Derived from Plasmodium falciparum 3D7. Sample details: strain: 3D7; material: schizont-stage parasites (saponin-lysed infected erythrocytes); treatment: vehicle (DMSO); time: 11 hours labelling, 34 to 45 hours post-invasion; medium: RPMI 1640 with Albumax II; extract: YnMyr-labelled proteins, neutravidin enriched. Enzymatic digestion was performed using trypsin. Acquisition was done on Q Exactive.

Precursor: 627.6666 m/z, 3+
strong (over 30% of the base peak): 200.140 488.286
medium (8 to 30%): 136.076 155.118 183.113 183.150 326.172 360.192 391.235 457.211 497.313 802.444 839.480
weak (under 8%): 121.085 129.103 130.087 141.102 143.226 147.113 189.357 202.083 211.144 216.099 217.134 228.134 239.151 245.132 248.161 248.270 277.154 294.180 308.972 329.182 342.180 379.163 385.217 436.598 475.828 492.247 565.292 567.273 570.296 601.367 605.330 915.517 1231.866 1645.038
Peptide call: IYTNIMTEISNLPPFK, confident, 99%
Theoretical neutral mass: 1879.9754 Da | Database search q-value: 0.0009 | Species: Plasmodium falciparum | Precursor neutral mass: 1879.978 Da | Order not fixed by the main ion series: I1-Y2, T3-N4, M6-E8, S10-N11
Fragment matches: y1-H2O (129.103), y1-NH3 (130.087), imm(Y) (136.076), y1 (147.113), internal LP-CO (183.150), internal NI-CO (200.140), internal SN (202.083), internal LP (211.144), internal TN (216.099), internal IM-CO (217.134), internal NI (228.134), internal IM (245.132), b2 (277.154), y2 (294.180), internal TNI (329.182), internal PPF (342.180), b3-H2O (360.192), internal YTN (379.163), y3 (391.235), y4 (488.286), b4 (492.247), y5 (601.367), b5 (605.330), y7 (802.444), y8 (915.517)